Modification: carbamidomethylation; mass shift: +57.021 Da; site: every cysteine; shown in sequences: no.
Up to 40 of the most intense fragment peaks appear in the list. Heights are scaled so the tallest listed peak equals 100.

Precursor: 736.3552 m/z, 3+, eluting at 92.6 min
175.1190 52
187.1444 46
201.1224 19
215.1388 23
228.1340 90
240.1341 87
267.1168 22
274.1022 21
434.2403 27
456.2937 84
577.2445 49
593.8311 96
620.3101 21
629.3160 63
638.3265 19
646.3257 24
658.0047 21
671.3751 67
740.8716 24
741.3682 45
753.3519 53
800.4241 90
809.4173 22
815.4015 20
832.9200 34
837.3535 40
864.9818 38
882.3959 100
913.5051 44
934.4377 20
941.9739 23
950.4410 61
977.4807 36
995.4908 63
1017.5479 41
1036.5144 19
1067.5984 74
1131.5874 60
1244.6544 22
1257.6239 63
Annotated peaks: y1 175.1190, a2 267.1168, y4 456.2937, b5 577.2445, y11-H2O^2+ 620.3101, y11^2+ 629.3160, y17^3+ 638.3265, y6 671.3751, y7 800.4241, b7 837.3535, y8 913.5051, b8 950.4410, y11 1257.6239
Call: M[+15.9949]FPNAPYLPSCLESQPAIR
Reliability: 0.90
PTMs: oxidation on M1
Molecular formula: C98H151N25O29S2
Matched intensity: 37%
From protein: Wilms tumor protein (WT1, P19544)
Organism: Homo sapiens
Neutral mass: 2206.044 Da

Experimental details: Source organism: Homo sapiens. Recorded for this sample: strain: U2OS; treatment: hydroxyurea; time: 2 h; extract: His10-SUMO-2 conjugate purification (denaturing). The enzyme used for digestion was trypsin. These are HCD spectra.